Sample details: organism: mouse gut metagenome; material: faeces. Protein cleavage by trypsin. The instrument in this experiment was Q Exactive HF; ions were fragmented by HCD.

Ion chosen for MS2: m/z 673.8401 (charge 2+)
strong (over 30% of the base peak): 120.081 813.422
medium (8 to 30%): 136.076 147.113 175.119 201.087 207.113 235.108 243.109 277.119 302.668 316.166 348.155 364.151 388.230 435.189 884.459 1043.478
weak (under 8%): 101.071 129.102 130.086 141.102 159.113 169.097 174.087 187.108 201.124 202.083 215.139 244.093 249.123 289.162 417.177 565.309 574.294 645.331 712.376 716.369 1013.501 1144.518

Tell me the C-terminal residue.
R, that is, arginine.

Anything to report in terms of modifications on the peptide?
No, nothing to report.

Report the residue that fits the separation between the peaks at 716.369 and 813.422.
A difference of 97.053 is observed; it matches proline (P), residue mass 97.053.

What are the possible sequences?
VSFEAPAAADNVR
Assignment confidence: confident, 99%

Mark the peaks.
{"813.422": "y8", "120.081": "imm(F)", "884.459": "y9", "435.189": "SFEA internal", "235.108": "SF internal", "277.119": "FE internal", "207.113": "SF-CO internal", "175.119": "y1", "316.166": "b3-H2O", "364.151": "SFE internal", "348.155": "FEA internal", "388.230": "y3", "201.087": "EA internal", "187.108": "b2", "1013.501": "y10", "574.294": "y5", "645.331": "y6", "716.369": "y7", "169.097": "b2-H2O", "249.123": "FE-CO internal", "159.113": "a2"}